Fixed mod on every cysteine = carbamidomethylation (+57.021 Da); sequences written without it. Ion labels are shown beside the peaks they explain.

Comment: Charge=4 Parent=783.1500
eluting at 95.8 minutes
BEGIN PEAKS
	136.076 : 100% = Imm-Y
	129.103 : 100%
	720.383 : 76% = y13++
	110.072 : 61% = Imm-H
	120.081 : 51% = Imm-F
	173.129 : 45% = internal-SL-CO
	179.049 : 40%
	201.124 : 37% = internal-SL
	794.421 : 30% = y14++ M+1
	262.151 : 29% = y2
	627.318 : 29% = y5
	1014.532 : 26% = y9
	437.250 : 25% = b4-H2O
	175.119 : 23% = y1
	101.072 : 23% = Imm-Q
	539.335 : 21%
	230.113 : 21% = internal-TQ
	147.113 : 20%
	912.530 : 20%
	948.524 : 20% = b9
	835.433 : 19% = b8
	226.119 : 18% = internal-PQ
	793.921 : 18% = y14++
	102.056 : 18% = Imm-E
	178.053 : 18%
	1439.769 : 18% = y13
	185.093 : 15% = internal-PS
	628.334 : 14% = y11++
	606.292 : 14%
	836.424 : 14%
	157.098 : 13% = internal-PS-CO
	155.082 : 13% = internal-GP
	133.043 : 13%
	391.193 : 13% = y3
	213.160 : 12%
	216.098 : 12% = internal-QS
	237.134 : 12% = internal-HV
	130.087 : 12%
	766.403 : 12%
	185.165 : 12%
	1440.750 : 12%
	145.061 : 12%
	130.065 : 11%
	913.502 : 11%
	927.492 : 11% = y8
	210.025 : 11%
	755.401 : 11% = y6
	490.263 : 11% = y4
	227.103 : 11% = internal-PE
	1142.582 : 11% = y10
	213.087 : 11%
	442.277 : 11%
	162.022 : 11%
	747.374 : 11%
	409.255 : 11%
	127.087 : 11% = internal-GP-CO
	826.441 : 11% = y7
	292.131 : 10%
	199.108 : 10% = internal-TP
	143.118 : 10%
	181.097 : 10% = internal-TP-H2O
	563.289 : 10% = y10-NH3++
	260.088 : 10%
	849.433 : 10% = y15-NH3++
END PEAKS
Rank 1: KTPQGPPEIYSDTQFPSLQSTAKHVESR via the M+1 peak
Confidence: 0.90
Alternative assignments: n/a
Modifications: none; Elemental formula: C137H214N38O46; Calculated monoisotopic mass: 3127.5574 Da; Matched intensity: 67%; Bond coverage: 15 of 27; Source protein: Protein CDV3 homolog (CDV3, Q9UKY7); Precursor neutral mass: 3128.571 Da (M+1 peak)

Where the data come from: The biological source of the sample is Homo sapiens. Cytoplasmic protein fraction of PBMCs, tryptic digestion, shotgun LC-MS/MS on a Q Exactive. Experimental condition: material: peripheral blood mononuclear cells; treatment: inflammatory stimulation; extract: cytoplasmic protein fraction; method: Q Exactive, shotgun LC-MS/MS. The protein sample was treated with trypsin for digestion. These are HCD spectra.